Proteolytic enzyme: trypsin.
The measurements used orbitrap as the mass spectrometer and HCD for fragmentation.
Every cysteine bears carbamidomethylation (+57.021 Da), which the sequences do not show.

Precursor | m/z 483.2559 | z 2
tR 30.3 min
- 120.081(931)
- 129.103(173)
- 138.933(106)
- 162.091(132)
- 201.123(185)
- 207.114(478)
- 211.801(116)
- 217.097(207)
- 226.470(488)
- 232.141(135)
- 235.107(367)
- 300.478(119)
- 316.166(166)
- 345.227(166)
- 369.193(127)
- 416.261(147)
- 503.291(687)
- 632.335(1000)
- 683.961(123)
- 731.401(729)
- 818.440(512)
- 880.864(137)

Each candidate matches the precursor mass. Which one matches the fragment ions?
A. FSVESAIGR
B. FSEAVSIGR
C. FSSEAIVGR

A: FSVESAIGR. Match counts for b and y ions: 8 for A, 5 for B and 4 for C.

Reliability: confident, 99%
Marked peaks: immonium F (120.08), a2 (207.11), b2-18 (217.10), y2 (232.14), b2 (235.11), b3-18 (316.17), y3 (345.23), y4 (416.26), y5 (503.29), y6 (632.34), y7 (731.40), y8 (818.44)